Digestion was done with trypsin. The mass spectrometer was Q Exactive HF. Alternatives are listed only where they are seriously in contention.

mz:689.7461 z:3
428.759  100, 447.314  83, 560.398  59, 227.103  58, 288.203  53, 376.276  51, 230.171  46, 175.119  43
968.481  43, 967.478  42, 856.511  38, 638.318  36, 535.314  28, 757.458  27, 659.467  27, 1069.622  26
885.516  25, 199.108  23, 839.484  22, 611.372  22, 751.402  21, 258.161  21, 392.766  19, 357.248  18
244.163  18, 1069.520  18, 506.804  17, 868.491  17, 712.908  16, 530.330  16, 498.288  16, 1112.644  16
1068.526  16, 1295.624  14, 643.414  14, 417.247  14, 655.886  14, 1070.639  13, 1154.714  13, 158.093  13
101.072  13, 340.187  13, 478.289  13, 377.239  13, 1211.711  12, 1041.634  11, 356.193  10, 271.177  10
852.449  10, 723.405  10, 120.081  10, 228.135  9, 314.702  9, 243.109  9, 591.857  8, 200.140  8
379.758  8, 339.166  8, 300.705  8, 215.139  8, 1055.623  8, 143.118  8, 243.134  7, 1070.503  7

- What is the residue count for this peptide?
  16 residues.

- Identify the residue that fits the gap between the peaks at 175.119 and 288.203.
  The interval measures 113.084 and matches leucine or isoleucine (L/I), residue mass 113.084.

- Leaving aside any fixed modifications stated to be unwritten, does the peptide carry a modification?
  Yes. Present: a TMT 6/10/11-plex tag on the N-terminus.

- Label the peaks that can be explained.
  175.119 → y1 +R
288.203 → y2 +L
417.247 → y3 +E
530.330 → y4 +I
643.414 → y5 +L
757.458 → y6 +N
885.516 → y7 +Q
1055.623 → y9 +GI
1112.644 → y10 +G
1211.711 → y11 +V
258.161 → b2²⁺ +[TMT6plex]-RE
314.702 → b3²⁺ +I
856.511 → b5 +ID
428.759 → b5²⁺
478.289 → b6²⁺ +V
506.804 → b7²⁺ +G
1069.622 → b8 +G
535.314 → b8²⁺
591.857 → b9²⁺ +I
655.886 → b10²⁺ +Q
712.908 → b11²⁺ +N
158.093 → y1-NH3
271.177 → y2-NH3
868.491 → y7-NH3
498.288 → b2-NH3
611.372 → b3-NH3
839.484 → b5-NH3
200.140 → NL-CO internal
215.139 → EI-CO internal
228.135 → NL internal
243.109 → QN internal
243.134 → EI internal
356.193 → IQN internal
101.072 → imm(Q)
230.171 → cleaved tag

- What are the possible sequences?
    [TMT6plex]-REIIDVGGIQNLIELR - near certain, 99%

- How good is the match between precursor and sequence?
  m/z calculated: 689.7423. Resulting error: +5.5 ppm.